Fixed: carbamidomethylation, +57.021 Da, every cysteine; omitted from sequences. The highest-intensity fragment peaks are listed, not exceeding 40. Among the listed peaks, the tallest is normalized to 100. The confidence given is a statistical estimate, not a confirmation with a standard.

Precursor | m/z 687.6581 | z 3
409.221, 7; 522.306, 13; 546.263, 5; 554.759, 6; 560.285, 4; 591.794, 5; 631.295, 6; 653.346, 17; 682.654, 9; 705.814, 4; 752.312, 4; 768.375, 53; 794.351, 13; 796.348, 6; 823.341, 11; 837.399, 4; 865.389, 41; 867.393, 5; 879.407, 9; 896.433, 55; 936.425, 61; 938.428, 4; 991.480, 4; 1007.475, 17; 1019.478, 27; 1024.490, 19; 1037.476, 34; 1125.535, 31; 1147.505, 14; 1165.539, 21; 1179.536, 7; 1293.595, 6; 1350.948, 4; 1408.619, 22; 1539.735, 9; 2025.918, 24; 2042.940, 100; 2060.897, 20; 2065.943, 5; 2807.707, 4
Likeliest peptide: IMRDDYAATQQDMLYAR (prob. 0.99)
Modifications: none
Elemental formula: C87H137N25O29S2
Monoisotopic mass: 2059.9455 Da
Error: +3.4 ppm
Share of listed intensity explained: 61%
Bond coverage: 10 of 16
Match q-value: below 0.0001
Precursor neutral mass: 2059.952 Da
Order taken from the database: I1-D5, Y15-R17
Annotated peaks: 409.221 = y3, 522.306 = y4, 653.346 = y5, 768.375 = y6, 896.433 = y7, 1024.490 = y8, 1125.535 = y9, 631.295 = b5, 794.351 = b6, 865.389 = b7, 936.425 = b8, 1037.476 = b9, 1165.539 = b10, 1293.595 = b11, 1408.619 = b12, 879.407 = y7-NH3, 1007.475 = y8-NH3, 554.759 = y9-NH3++, 837.399 = a7

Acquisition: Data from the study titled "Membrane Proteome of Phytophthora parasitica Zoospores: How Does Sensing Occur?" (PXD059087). Biological source: Phytophthora nicotianae. The sample: material: zoospore flagella membrane fraction; time: zoospore stage; medium: V8 liquid medium, then 2% water agar for 7 days, zoospores released in water; extract: membrane-enriched (Mem-PER), SDS-PAGE gel band in-gel tryptic digest. The digesting enzyme was trypsin. Analysis was carried out on timsTOF Pro.